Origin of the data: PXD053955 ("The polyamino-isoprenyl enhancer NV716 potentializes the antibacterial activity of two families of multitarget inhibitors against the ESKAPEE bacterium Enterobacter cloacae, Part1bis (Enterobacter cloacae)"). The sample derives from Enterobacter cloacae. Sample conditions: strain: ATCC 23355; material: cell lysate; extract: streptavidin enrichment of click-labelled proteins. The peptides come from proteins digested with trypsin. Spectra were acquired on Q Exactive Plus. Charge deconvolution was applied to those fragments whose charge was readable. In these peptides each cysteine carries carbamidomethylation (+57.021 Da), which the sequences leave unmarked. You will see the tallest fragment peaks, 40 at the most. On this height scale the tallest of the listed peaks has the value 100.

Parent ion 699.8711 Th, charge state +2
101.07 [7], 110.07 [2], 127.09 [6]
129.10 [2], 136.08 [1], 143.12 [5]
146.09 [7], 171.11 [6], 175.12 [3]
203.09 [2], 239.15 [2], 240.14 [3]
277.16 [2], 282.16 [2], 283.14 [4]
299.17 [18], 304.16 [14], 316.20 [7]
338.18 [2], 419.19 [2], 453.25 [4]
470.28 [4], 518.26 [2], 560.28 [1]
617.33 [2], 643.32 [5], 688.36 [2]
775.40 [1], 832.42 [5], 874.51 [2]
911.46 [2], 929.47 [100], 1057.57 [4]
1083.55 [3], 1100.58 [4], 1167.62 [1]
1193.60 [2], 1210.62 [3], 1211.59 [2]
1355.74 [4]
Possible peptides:
#1 AVQK(carb)PGSAVVDER - 90%
Theoretical neutral mass: 1397.7263 Da; Explained intensity: 75%; Cleavages seen: 11 of 12; Measured neutral mass: 1397.728 Da
Annotation: 101.07 Q immonium, 143.12 a2, 171.11 b2, 175.12 y1, 299.17 b3, 304.16 y2, 419.19 y3, 453.25 b4-NH3, 470.28 b4, 518.26 y4, 617.33 y5, 688.36 y6, 775.40 y7, 832.42 y8, 911.46 y9-H2O, 929.47 y9, 1083.55 y10-NH3, 1100.58 y10, 1210.62 y11-H2O